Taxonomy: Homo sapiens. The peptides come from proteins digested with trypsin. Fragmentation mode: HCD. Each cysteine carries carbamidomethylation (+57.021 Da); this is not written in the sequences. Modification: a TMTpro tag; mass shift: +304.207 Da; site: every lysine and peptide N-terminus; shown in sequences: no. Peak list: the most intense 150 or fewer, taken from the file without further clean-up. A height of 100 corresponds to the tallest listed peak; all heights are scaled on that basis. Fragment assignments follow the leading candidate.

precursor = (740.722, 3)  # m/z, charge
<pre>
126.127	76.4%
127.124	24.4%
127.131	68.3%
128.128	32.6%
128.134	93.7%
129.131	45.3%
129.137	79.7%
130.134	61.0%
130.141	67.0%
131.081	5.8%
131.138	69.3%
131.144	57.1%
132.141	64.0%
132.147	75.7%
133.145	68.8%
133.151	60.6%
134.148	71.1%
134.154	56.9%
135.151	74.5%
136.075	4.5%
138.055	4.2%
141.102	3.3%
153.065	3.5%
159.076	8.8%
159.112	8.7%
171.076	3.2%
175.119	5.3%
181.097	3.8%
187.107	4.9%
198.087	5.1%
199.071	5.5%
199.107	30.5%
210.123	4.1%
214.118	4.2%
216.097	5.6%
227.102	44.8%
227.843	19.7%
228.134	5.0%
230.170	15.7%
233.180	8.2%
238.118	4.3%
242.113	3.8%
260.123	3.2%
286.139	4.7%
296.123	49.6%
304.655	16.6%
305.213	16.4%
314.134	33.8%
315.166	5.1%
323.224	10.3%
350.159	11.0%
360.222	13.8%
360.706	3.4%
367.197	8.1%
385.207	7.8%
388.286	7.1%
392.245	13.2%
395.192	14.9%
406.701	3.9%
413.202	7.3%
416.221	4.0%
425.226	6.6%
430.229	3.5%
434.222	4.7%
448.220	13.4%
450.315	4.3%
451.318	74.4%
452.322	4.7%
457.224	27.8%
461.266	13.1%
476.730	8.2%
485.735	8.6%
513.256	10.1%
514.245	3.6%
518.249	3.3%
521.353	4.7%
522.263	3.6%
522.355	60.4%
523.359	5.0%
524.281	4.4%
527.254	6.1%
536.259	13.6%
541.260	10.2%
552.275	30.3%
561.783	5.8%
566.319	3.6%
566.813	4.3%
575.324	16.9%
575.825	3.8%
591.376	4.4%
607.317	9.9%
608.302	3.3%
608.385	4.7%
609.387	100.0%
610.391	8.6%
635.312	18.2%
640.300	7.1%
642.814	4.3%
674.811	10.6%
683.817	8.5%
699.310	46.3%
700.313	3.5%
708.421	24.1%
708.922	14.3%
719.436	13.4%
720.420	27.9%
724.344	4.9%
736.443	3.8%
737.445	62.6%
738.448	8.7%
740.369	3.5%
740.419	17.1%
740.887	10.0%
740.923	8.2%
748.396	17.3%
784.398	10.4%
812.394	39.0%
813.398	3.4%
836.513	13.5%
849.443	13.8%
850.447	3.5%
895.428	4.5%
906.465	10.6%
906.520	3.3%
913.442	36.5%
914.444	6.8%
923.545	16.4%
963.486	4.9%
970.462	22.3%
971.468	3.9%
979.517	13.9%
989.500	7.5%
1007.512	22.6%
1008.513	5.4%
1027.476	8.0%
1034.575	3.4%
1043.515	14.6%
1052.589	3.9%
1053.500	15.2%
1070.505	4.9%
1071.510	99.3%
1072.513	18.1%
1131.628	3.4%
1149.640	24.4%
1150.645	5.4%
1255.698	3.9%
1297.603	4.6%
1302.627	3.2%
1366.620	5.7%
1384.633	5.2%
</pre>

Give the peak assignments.
y1 +K = 451.318, y2 +A = 522.355, y3 +S = 609.387, y4 +Q = 737.445, y5 +V = 836.513, y6 +S = 923.545, y7 +E = 1052.589, y8 +P = 1149.640, y8++ = 575.324, b1 +S = 392.245, b2 +C = 552.275, b3 +M(+15.99) = 699.310, b4 +L = 812.394, b5 +T = 913.442, b6 +G = 970.462, b7 +T = 1071.510, b9 +PE = 1297.603, b10 +S = 1384.633, y3-H2O = 591.376, y4-H2O = 719.436, y4-NH3 = 720.420, y4-H2O++ = 360.222, y6-NH3 = 906.520, y7-H2O = 1034.575, y8-H2O = 1131.628, y8-H2O++ = 566.319, y8-NH3++ = 566.813, b3-CH4SO = 635.312, b4-CH4SO = 748.396, b5-CH4SO = 849.443, b5-H2O = 895.428, b6-CH4SO = 906.465, b7-CH4SO = 1007.512, b7-H2O = 1053.500, b10-H2O = 1366.620, a2 = 524.281, a4 = 784.398, a7 = 1043.515, internal TG-CO = 131.081, internal TG = 159.076, internal SV-CO = 159.112, internal TP-H2O = 181.097, internal SV = 187.107, internal QS-H2O = 198.087, internal TP = 199.107, internal QS = 216.097, internal PE = 227.102, internal VQ = 228.134, internal TGT-H2O = 242.113, internal TGT = 260.123, internal PES-H2O = 296.123, internal PES = 314.134, internal SVQ = 315.166, internal PESV = 413.202, internal PESVQ = 541.260, intact tag = 305.213, reporter ion = 126.127, reporter ion = 127.124, reporter ion = 127.131, reporter ion = 128.128, reporter ion = 128.134, reporter ion = 129.131, reporter ion = 129.137, reporter ion = 130.134, reporter ion = 130.141, reporter ion = 131.138, reporter ion = 131.144, reporter ion = 132.141, reporter ion = 132.147, reporter ion = 133.145, reporter ion = 133.151, reporter ion = 134.148, reporter ion = 134.154, reporter ion = 135.151, y1 isotope = 452.322, y2 isotope = 523.359, y8++ isotope = 575.825, y3 isotope = 610.391, b3 isotope = 700.313, y4 isotope = 738.448, b4 isotope = 813.398, b5-CH4SO isotope = 850.447, b5 isotope = 914.444, b6 isotope = 971.468, b7-CH4SO isotope = 1008.513, b7 isotope = 1072.513, y8 isotope = 1150.645

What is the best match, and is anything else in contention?
1. SCM(+15.99)LTGTPESVQSAK - confident, 99%

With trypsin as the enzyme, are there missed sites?
The peptide contains none.

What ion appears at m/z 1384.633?
Ion: b10. m/z: 1384.633. Corresponds to the first 10 residues (SCMLTGTPES), charge 1+.

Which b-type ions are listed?
b1, b2, b3, b4, b5, b6, b7, b9 and b10.

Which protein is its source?
Far upstream element-binding protein 1 (FUBP1, Q96AE4), residues 147 to 161.